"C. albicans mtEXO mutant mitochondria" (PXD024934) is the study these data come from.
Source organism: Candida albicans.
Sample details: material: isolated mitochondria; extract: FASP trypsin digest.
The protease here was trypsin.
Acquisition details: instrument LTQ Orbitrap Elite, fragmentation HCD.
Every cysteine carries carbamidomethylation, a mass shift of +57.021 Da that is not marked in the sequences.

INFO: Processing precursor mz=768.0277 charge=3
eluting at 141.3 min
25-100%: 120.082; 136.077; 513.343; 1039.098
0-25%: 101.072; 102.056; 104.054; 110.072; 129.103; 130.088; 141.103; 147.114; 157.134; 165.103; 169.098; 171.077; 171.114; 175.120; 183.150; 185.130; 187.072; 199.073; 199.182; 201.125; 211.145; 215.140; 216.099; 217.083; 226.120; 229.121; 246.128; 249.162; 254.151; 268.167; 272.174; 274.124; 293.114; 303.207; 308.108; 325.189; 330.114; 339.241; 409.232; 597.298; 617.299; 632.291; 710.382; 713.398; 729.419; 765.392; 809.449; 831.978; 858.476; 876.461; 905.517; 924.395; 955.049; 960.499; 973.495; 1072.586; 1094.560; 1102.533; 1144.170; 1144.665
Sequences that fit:
  FCPAGVYEYIEDESEPLGVK: 90%
Theoretical neutral mass: 2301.0511 Da
Error: +4.4 ppm
Matched intensity: 41%
Protein: Electron transfer flavoprotein-ubiquinone oxidoreductase (CAALFM_C501960CA, A0A1D8PNB3)
Precursor neutral mass: 2301.061 Da
Order not shown by the fragments: F1-C2, P3-V6, Y7-E8, Y9-I10, D12-E13, S14-E15, P16-L17, G18-V19
Matched peaks:
imm. Y	136.077
imm. F	120.082
y5	513.343
imm. E	102.056
y10	1102.533
y1-H2O	129.103
y1	147.114
int(PLG)	268.167
y9	973.495
y7	729.419
b6	632.291
int(PAG)	226.120
int(PAGV)	325.189
b8	924.395
y3	303.207
b2	308.108
y1-NH3	130.088
int(PAGVYE)	617.299